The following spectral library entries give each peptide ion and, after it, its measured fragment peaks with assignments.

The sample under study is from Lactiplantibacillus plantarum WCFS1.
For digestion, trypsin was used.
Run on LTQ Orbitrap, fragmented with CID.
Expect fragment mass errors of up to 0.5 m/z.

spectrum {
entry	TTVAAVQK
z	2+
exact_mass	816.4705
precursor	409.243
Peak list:
{146.8, 1}
{157.1, 7}
{159.1, 1}
{160.2, 2}
{173.1, 2}
{174.3, 4}
{175.2, 6} a2
{203.1, 10} b2
{204.6, 2}
{223.0, 1}
{261.1, 3}
{263.4, 5}
{264.1, 3}
{279.0, 1}
{284.1, 8} b3-18
{292.9, 3}
{294.1, 2}
{296.3, 3}
{302.4, 4}
{305.1, 3}
{310.2, 3}
{317.3, 4}
{329.1, 2}
{335.9, 2}
{347.6, 3}
{348.9, 3}
{349.5, 3}
{350.3, 8}
{352.5, 2}
{356.1, 2}
{364.3, 2}
{365.8, 7}
{367.2, 4}
{373.3, 5} b4
{378.3, 33}
{379.0, 1}
{387.3, 7}
{389.8, 3}
{391.2, 8}
{392.1, 3}
{393.3, 4}
{400.2, 100} p-18^2+
{401.2, 3}
{426.2, 2}
{445.2, 4} y4
{472.7, 2}
{516.3, 25} y5
{517.4, 1} y5 M+1
{520.7, 3}
{535.8, 18}
{536.5, 8}
{550.3, 2}
{554.7, 3}
{565.6, 2}
{576.6, 2}
{615.4, 59} y6
{616.1, 1}
{635.2, 2}
{668.8, 1}
{671.3, 3} b7
{698.3, 2}
{726.4, 1}
}
Certainty: highly likely